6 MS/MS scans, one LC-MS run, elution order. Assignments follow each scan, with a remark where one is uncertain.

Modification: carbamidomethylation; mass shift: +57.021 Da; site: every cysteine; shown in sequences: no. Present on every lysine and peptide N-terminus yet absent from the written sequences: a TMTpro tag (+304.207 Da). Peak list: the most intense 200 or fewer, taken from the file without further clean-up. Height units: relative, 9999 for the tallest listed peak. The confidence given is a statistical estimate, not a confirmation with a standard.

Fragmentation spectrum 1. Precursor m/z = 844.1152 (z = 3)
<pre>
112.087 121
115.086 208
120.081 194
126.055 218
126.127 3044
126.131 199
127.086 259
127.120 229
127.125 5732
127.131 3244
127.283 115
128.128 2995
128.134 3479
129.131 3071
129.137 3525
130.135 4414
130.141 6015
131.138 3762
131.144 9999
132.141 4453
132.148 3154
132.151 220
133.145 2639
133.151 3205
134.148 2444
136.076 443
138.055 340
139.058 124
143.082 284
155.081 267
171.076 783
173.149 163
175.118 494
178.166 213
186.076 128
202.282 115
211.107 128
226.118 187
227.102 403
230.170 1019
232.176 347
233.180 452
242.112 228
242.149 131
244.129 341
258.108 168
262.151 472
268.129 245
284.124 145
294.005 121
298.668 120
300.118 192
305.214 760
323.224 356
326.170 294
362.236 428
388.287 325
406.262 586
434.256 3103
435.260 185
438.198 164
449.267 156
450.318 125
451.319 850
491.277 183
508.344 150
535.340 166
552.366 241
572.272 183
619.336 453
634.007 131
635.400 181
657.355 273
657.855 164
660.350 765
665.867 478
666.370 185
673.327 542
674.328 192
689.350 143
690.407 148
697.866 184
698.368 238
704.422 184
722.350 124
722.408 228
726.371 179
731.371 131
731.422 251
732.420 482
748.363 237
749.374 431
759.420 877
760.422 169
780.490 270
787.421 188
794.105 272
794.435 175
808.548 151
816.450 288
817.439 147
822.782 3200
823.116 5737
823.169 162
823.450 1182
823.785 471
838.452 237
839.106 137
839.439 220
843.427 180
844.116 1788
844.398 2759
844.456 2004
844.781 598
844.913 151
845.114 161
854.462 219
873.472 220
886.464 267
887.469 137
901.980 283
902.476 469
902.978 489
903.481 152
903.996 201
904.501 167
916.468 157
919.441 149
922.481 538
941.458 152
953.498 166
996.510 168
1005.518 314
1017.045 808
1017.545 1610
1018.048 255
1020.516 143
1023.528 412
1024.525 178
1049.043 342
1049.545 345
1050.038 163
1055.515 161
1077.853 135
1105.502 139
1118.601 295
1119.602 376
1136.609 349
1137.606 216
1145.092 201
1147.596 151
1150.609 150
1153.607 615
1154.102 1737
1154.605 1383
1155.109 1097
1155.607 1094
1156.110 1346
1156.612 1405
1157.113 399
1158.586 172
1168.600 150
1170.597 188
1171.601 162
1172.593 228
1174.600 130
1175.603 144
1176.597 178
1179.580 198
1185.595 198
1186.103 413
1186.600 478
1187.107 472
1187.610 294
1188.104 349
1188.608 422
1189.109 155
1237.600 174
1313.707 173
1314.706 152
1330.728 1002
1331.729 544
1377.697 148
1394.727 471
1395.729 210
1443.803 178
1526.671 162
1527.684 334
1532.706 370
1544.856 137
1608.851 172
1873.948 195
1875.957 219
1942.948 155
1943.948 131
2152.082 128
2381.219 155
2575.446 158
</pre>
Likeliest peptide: EPQ[Deamidated]VYTLPPSREEM[Oxidation]TK - high
Share of listed intensity explained: 71%
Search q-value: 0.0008
Precursor neutral mass: 2529.324 Da
Fragment annotation:
mz,ion
112.087,imm R-NH3
126.127,reporter
126.131,reporter
127.120,reporter
127.125,reporter
127.131,reporter
128.128,reporter
128.134,reporter
129.131,reporter
129.137,reporter
130.135,reporter
130.141,reporter
131.138,reporter
131.144,reporter
132.141,reporter
132.148,reporter
132.151,reporter
133.145,reporter
133.151,reporter
134.148,reporter
136.076,imm Y
305.214,tag ion
326.170,int PQ[Deamidated]V
406.262,a1
434.256,b1
435.260,b1 isotope
451.319,y1
535.340,y2-NH3
552.366,y2
635.400,y3-CH4SO
660.350,b3
665.867,y9-CH4SO^2+
666.370,y9-CH4SO^2+ isotope
689.350,y9-NH3^2+
697.866,y9^2+
698.368,y9^2+ isotope
731.422,a4
759.420,b4
760.422,b4 isotope
787.421,b11^2+
822.782,p-CH4SO^3+
823.116,p-CH4SO^3+ isotope
823.450,p-CH4SO^3+ 2nd isotope
823.785,p-CH4SO^3+ 3rd isotope
844.116,p^3+
844.456,p^3+ isotope
854.462,y12-CH4SO^2+
886.464,y12^2+
916.468,b13^2+
922.481,b5
1005.518,b6-H2O
1017.045,y15-CH4SO^2+
1017.545,y15-CH4SO^2+ isotope
1018.048,y15-CH4SO^2+ 2nd isotope
1023.528,b6
1024.525,b6 isotope
1049.043,y15^2+
1049.545,y15^2+ isotope
1050.038,y15^2+ 2nd isotope
1118.601,b7-H2O
1119.602,b7-H2O isotope
1136.609,b7
1137.606,b7 isotope
1330.728,b9
1331.729,b9 isotope
1377.697,y9-NH3
1394.727,y9
1395.729,y9 isotope
1443.803,y10-CH4SO
1544.856,y11-CH4SO
1608.851,y11

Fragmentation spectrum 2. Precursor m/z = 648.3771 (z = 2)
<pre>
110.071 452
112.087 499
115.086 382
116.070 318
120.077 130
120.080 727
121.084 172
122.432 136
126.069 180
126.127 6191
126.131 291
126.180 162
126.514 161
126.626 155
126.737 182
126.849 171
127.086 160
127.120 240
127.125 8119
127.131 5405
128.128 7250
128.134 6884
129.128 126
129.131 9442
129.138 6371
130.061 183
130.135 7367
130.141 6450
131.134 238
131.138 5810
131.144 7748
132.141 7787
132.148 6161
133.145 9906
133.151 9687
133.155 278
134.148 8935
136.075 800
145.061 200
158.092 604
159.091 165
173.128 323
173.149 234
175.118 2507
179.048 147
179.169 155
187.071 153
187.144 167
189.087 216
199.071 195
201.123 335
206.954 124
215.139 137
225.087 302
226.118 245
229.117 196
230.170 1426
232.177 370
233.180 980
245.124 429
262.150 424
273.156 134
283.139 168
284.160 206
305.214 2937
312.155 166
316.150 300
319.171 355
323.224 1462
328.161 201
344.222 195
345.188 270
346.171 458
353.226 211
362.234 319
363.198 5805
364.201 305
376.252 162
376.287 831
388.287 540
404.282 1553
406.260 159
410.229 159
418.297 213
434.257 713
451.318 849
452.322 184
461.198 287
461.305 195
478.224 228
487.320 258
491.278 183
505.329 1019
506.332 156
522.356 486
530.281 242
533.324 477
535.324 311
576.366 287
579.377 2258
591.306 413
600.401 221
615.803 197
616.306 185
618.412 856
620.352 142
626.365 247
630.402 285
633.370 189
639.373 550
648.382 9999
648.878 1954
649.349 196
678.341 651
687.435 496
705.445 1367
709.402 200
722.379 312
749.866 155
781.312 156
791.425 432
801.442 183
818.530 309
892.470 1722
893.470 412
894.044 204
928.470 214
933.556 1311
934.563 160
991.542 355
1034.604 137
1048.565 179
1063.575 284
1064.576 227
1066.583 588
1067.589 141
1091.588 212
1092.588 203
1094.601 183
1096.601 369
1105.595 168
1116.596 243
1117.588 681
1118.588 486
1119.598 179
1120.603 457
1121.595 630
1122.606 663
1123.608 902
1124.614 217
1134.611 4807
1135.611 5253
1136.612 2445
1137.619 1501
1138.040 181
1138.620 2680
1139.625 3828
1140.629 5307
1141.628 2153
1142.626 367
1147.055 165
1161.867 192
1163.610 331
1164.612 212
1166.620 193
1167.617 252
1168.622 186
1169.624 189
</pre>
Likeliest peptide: no reliable match
Precursor neutral mass: 1294.740 Da

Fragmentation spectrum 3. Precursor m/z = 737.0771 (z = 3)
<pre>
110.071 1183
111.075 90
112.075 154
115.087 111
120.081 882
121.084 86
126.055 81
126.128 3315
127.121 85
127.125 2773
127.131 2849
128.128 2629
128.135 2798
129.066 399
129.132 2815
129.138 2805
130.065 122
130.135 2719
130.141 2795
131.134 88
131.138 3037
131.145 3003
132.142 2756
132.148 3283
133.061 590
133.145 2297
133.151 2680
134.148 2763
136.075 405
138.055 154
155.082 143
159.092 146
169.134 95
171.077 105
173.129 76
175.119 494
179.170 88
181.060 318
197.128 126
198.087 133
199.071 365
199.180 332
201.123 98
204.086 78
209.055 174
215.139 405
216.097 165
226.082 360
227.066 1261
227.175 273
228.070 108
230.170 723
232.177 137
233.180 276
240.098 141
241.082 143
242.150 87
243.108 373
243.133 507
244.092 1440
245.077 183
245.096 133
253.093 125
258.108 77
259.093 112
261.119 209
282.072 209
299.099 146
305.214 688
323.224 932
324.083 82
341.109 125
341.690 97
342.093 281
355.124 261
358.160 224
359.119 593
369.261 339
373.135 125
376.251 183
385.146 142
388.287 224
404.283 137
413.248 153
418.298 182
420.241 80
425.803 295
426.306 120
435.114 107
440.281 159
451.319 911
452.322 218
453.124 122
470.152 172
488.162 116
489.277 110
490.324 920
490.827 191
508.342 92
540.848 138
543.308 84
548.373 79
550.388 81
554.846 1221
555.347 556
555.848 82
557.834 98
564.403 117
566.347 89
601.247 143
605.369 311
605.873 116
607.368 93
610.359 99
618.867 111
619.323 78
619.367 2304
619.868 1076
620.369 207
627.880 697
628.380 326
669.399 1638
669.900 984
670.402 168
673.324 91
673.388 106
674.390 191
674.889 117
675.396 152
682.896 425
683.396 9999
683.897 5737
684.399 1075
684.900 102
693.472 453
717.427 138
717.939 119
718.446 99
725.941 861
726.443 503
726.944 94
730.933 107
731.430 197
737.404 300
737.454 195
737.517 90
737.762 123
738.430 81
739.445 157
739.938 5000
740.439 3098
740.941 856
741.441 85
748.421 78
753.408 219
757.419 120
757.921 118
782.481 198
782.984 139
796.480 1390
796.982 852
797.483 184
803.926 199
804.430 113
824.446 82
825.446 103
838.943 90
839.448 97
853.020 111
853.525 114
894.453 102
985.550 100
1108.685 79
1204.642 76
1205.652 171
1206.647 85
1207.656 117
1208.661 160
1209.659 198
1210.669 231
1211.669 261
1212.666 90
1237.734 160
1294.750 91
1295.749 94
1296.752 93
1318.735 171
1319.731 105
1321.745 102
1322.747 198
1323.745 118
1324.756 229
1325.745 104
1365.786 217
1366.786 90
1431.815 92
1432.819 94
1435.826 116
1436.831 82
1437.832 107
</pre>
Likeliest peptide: KLEEEQIILEDQN - very high
Share of listed intensity explained: 77%
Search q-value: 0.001
Protein: Myosin-9 (MYH9, P35579)
Residues: 975-987
Precursor neutral mass: 2208.209 Da
Fragment annotation:
mz,ion
126.128,reporter
127.121,reporter
127.125,reporter
127.131,reporter
128.128,reporter
128.135,reporter
129.132,reporter
129.138,reporter
130.135,reporter
130.141,reporter
131.134,reporter
131.138,reporter
131.145,reporter
132.142,reporter
132.148,reporter
133.145,reporter
133.151,reporter
134.148,reporter
199.180,int II-CO
215.139,int LE-CO
227.066,int ED-H2O
227.175,int II
228.070,int ED-H2O isotope
240.098,int EQ-H2O
241.082,int EE-H2O
242.150,int QI
243.108,y2-H2O
243.133,int LE
244.092,y2-NH3
245.077,int ED
245.096,y2-NH3 isotope
258.108,int EQ
259.093,int EE
261.119,y2
305.214,tag ion
355.124,int EDQ-H2O
358.160,int LED
359.119,y3-NH3
369.261,b1^2+
373.135,int EDQ
425.803,b2^2+
426.306,b2^2+ isotope
488.162,y4-NH3
490.324,b3^2+
490.827,b3^2+ isotope
554.846,b4^2+
555.347,b4^2+ isotope
555.848,b4^2+ 2nd isotope
601.247,y5-NH3
610.359,b5-H2O^2+
619.367,b5^2+
619.868,b5^2+ isotope
620.369,b5^2+ 2nd isotope
674.390,b6-H2O^2+
674.889,b6-H2O^2+ isotope
675.396,b6-H2O^2+ 2nd isotope
683.396,b6^2+
683.897,b6^2+ isotope
684.399,b6^2+ 2nd isotope
684.900,b6^2+ 3rd isotope
730.933,b7-H2O^2+
731.430,b7-NH3^2+
739.938,b7^2+
740.439,b7^2+ isotope
740.941,b7^2+ 2nd isotope
741.441,b7^2+ 3rd isotope
796.480,b8^2+
796.982,b8^2+ isotope
797.483,b8^2+ 2nd isotope
853.020,b9^2+
853.525,b9^2+ isotope
1108.685,b4
1237.734,b5
1365.786,b6
1366.786,b6 isotope

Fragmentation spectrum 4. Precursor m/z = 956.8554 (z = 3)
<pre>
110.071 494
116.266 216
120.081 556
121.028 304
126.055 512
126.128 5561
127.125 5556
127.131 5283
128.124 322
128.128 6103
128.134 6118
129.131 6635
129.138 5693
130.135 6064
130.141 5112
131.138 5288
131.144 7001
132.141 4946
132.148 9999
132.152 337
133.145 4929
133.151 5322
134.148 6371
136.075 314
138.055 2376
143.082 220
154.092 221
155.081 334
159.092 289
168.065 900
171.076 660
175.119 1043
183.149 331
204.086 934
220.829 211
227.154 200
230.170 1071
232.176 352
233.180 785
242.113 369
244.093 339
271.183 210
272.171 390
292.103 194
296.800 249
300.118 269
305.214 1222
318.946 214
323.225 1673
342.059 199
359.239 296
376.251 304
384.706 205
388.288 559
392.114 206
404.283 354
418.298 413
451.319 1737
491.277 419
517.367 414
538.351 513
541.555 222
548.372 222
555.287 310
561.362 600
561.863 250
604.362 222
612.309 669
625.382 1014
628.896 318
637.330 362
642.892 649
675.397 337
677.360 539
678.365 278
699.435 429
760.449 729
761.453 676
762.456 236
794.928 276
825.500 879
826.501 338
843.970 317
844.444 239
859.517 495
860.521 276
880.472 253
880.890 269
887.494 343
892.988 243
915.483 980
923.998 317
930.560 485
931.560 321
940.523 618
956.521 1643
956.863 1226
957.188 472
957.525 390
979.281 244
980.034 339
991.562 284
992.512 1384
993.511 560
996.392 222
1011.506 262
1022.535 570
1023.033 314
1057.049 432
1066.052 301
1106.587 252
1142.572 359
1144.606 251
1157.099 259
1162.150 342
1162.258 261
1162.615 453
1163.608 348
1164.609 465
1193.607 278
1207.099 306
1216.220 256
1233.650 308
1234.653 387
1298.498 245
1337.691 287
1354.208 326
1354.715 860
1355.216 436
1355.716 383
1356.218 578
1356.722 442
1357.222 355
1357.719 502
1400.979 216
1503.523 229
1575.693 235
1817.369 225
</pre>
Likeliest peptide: no confident match
Precursor neutral mass: 2867.544 Da

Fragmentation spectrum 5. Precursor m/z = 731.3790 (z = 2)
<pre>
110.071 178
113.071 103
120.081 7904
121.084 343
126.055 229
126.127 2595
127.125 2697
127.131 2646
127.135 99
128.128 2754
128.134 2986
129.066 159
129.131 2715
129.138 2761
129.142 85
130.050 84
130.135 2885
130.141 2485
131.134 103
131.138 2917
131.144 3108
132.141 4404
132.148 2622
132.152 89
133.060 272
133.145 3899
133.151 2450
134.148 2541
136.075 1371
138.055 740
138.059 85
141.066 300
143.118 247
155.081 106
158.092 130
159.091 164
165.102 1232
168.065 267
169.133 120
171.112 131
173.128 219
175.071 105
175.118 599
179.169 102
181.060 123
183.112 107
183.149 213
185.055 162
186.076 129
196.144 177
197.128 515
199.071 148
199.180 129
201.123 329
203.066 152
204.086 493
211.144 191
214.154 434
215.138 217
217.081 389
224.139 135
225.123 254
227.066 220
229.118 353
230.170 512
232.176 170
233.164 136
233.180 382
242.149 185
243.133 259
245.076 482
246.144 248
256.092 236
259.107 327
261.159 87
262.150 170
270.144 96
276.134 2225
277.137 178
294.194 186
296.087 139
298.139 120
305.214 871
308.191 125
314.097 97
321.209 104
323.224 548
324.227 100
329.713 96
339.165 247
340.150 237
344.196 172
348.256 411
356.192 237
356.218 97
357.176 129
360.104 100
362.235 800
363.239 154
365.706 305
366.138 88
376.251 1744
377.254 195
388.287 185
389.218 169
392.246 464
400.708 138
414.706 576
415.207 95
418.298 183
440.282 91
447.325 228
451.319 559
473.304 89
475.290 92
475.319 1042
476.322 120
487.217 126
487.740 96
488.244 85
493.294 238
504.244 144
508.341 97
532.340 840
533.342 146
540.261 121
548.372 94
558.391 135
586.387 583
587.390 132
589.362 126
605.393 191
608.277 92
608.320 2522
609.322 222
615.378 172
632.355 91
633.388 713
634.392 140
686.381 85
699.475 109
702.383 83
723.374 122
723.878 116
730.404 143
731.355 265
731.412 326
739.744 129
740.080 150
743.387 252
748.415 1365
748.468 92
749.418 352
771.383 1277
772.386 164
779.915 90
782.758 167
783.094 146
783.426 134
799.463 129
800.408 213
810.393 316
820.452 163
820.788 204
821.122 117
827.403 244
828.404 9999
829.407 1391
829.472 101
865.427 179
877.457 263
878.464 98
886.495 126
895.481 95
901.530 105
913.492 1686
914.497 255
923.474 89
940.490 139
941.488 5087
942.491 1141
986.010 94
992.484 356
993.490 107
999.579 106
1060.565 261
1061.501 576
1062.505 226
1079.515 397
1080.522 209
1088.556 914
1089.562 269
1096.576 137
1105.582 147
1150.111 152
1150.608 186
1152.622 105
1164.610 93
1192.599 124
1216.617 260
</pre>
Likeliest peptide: STDYGIFQIN - very high
Share of listed intensity explained: 73%
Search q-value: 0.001
Protein: Lysozyme C (LYZ, P61626)
Residues: 69-78
Precursor neutral mass: 1460.743 Da
Fragment annotation:
mz,ion
120.081,imm F
121.084,imm F isotope
126.127,reporter
127.125,reporter
127.131,reporter
127.135,reporter
128.128,reporter
128.134,reporter
129.131,reporter
129.138,reporter
129.142,reporter
130.135,reporter
130.141,reporter
131.134,reporter
131.138,reporter
131.144,reporter
132.141,reporter
132.148,reporter
132.152,reporter
133.145,reporter
133.151,reporter
134.148,reporter
136.075,imm Y
143.118,int GI-CO
171.112,int GI
199.071,int TD-H2O
214.154,int QI-CO
217.081,int TD
229.118,y2-NH3
233.164,int IF-CO
242.149,int QI
246.144,y2
261.159,int IF
276.134,int FQ
277.137,int FQ isotope
305.214,tag ion
356.192,y3-H2O
357.176,y3-NH3
389.218,int IFQ
392.246,b1
493.294,b2
504.244,y4-NH3
608.320,b3
609.322,b3 isotope
743.387,a4
771.383,b4
772.386,b4 isotope
800.408,a5
810.393,b5-H2O
828.404,b5
829.407,b5 isotope
913.492,a6
914.497,a6 isotope
923.474,b6-H2O
941.488,b6
942.491,b6 isotope
1060.565,a7
1088.556,b7
1089.562,b7 isotope
1216.617,b8

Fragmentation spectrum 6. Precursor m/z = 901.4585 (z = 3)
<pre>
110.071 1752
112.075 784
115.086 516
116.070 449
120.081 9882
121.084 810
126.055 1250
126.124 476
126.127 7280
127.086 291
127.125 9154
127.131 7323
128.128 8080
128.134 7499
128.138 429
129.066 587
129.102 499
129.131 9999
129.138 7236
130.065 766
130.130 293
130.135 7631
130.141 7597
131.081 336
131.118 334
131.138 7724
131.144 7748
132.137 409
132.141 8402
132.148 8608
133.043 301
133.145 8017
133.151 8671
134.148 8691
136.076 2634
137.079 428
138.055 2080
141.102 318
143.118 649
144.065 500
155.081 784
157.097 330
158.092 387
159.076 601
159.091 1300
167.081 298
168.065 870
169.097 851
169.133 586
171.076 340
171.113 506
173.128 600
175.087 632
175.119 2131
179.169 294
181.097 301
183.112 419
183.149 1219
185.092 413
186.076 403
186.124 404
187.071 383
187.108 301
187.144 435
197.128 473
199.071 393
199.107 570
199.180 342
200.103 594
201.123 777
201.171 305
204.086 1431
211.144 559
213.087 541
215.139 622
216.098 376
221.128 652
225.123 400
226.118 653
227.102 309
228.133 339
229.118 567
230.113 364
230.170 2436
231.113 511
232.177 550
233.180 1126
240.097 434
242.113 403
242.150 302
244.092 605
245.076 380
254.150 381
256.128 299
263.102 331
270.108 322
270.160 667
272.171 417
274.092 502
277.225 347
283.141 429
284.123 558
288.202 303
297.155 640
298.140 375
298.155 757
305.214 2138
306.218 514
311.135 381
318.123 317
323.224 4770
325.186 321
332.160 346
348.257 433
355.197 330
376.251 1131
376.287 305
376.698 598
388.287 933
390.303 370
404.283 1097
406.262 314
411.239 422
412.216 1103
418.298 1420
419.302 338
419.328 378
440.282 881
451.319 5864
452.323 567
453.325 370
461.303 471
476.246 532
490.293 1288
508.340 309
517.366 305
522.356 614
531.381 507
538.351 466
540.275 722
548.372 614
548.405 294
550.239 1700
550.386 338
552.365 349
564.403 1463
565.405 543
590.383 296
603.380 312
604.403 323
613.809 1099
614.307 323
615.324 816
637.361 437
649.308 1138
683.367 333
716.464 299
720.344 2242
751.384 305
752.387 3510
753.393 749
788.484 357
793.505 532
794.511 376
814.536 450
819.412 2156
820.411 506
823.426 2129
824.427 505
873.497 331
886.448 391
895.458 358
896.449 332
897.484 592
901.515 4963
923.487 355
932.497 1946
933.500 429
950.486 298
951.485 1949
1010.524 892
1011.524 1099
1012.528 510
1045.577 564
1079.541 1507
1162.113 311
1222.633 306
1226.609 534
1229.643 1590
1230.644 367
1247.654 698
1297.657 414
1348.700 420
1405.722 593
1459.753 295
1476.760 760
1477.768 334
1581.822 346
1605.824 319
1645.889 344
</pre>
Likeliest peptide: ANFDAQQFAGTW[Oxidation]LLVAVGSACR - high
Share of listed intensity explained: 66%
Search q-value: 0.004
Protein: Complement component C8 gamma chain (C8G, P07360)
Residues: 40-61
Precursor neutral mass: 2701.354 Da
Fragment annotation:
mz,ion
120.081,imm F
121.084,imm F isotope
126.124,reporter
126.127,reporter
127.125,reporter
127.131,reporter
128.128,reporter
128.134,reporter
128.138,reporter
129.131,reporter
129.138,reporter
130.130,reporter
130.135,reporter
130.141,reporter
131.138,reporter
131.144,reporter
132.137,reporter
132.141,reporter
132.148,reporter
133.043,imm C(cam)
133.145,reporter
133.151,reporter
134.148,reporter
158.092,y1-NH3
159.091,imm W
175.119,y1
216.098,int GSA
228.133,int AVG
230.113,int AGT
305.214,tag ion
306.218,tag ion isotope
318.123,y2-NH3
348.257,a1
376.251,b1
490.293,b2
550.239,y5
615.324,y11-H2O^2+
637.361,b3
649.308,y6
720.344,y7
752.387,b4
753.393,b4 isotope
819.412,y8
820.411,y8 isotope
823.426,b5
824.427,b5 isotope
895.458,p-H2O^3+
923.487,a6
932.497,y9
933.500,y9 isotope
951.485,b6
1045.577,y10
1079.541,b7
1226.609,b8
1229.643,y11-H2O
1230.644,y11-H2O isotope
1247.654,y11
1297.657,b9
1348.700,y12
1405.722,y13
1476.760,y14
1477.768,y14 isotope
1605.824,y15-H2O

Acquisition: The biological material was derived from Homo sapiens. Peptides were produced with trypsin as the protease. Acquired on Orbitrap Exploris 480 with HCD.